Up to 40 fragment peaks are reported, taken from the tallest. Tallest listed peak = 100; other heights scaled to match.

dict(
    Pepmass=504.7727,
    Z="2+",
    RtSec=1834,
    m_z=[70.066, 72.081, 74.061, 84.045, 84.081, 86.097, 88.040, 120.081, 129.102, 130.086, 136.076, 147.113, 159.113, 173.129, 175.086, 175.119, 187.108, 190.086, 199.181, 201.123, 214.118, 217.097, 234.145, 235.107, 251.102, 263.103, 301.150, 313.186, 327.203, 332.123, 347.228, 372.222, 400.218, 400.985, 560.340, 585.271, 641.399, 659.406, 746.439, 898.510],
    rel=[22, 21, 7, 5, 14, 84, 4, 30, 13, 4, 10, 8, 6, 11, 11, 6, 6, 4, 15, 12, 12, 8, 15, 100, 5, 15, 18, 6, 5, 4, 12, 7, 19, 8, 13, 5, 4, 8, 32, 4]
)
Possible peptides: {"DFSVNVISK": "99%"}
Modified residues: none
Formula: C45H73N11O15
Calculated monoisotopic mass: 1007.5288 Da
Precursor mass error: +2.1 ppm
Share of listed intensity explained: 80%
Cleavages seen: 6 of 8
Precursor neutral mass: 1007.531 Da
Annotation: 72.081 (V immonium), 84.081 (K-NH3 immonium), 86.097 (L/I immonium), 88.040 (a1), 120.081 (F immonium), 129.102 (y1-H2O), 130.086 (y1-NH3), 147.113 (y1), 159.113 (internal SV-CO), 173.129 (internal IS-CO), 187.108 (internal SV), 201.123 (internal IS), 214.118 (internal VN), 234.145 (y2), 235.107 (a2), 263.103 (b2), 301.150 (internal SVN), 313.186 (internal VNV), 327.203 (internal NVI), 332.123 (b3-H2O), 347.228 (y3), 400.218 (internal SVNV), 560.340 (y5), 641.399 (y6-H2O), 659.406 (y6), 746.439 (y7)

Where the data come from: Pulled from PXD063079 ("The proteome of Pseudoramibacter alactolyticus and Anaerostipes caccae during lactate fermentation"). Species listed for the study: Anaerostipes caccae and Pseudoramibacter alactolyticus. Conditions of this sample: material: cells; time: mid-exponential phase. Enzymatic digestion was performed using trypsin. The measurements used Q Exactive as the mass spectrometer and HCD for fragmentation.